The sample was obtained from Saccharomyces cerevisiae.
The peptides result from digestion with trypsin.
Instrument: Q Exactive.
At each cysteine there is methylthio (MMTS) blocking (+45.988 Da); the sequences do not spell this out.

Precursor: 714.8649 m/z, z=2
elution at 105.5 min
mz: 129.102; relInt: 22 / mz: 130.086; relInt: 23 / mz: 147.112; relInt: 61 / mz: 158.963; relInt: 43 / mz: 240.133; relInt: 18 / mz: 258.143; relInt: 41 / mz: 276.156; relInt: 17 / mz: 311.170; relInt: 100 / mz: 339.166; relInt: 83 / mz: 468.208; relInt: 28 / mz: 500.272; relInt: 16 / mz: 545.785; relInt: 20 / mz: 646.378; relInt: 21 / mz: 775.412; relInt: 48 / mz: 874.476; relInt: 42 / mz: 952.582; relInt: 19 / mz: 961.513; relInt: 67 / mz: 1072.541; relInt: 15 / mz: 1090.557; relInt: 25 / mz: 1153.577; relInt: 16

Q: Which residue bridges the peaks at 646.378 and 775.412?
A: The gap comes to 129.034. The residue that fits is glutamate (E), residue mass 129.043.

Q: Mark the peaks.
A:
- y1, 147.11
- y2, 276.16
- y5, 646.38
- y6, 775.41
- y7, 874.48
- y8, 961.51
- y9, 1090.56
- y9²⁺, 545.79
- b3, 339.17
- b4, 468.21
- b10, 1153.58
- y1-H2O, 129.10
- y1-NH3, 130.09
- y2-H2O, 258.14
- y4-H2O, 500.27
- y9-H2O, 1072.54
- a3, 311.17

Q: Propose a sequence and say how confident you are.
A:
1. (pyro)-QNIESVEKEIEK 99%

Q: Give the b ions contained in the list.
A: b3, b4 and b10.

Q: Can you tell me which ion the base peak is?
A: At m/z 311.170: a3, corresponding to the first 3 residues (QNI), charge 1+, minus CO.